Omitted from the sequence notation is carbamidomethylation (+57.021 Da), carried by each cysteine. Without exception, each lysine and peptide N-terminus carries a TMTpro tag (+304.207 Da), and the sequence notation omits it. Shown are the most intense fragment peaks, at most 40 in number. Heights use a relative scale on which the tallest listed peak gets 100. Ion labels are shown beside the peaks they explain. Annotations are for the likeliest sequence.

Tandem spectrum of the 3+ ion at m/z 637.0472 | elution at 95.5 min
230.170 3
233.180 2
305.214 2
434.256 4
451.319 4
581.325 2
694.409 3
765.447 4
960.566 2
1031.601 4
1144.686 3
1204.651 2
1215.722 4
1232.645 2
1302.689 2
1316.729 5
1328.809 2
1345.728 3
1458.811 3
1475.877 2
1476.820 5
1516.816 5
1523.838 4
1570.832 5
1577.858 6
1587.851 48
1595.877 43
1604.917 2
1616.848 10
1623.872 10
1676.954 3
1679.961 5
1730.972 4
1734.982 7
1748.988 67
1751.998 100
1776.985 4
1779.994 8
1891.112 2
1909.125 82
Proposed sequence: none found

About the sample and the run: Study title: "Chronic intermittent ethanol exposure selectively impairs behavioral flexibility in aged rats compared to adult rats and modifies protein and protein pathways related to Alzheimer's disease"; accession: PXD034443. Sample origin: Rattus norvegicus. Sample details: material: hippocampus; time: aged (70 weeks old at start); tmt mix: ethanol gavage and water gavage rats; fraction: 22. Protease used: trypsin. The mass spectrometer was Q Exactive HF.